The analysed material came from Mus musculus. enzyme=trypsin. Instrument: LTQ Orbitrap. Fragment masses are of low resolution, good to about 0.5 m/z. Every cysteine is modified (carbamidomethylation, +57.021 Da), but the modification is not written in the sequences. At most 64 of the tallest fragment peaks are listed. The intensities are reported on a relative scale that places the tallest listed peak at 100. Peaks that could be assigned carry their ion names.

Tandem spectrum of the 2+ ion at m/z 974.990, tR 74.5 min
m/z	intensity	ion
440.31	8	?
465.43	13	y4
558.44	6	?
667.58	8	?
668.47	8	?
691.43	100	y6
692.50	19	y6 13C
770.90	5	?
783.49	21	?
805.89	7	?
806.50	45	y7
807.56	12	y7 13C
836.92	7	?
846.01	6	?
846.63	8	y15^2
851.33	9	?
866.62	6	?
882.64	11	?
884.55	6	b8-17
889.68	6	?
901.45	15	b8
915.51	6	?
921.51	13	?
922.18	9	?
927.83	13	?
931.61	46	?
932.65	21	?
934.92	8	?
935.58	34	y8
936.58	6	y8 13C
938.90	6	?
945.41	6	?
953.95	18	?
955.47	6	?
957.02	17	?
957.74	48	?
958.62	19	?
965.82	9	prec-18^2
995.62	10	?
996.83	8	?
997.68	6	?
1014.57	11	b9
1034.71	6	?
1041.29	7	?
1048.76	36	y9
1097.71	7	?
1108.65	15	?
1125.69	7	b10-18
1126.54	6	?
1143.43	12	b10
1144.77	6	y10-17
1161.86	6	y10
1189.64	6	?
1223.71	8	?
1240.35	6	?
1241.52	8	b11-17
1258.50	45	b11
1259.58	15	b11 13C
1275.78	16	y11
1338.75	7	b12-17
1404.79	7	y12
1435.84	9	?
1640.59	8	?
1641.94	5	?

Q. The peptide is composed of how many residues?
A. Its length is 17 residues.

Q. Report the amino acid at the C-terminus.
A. Arginine (R).

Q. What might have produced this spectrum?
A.
- WASSLENLLEDPEGVQR(+6.02) (99%)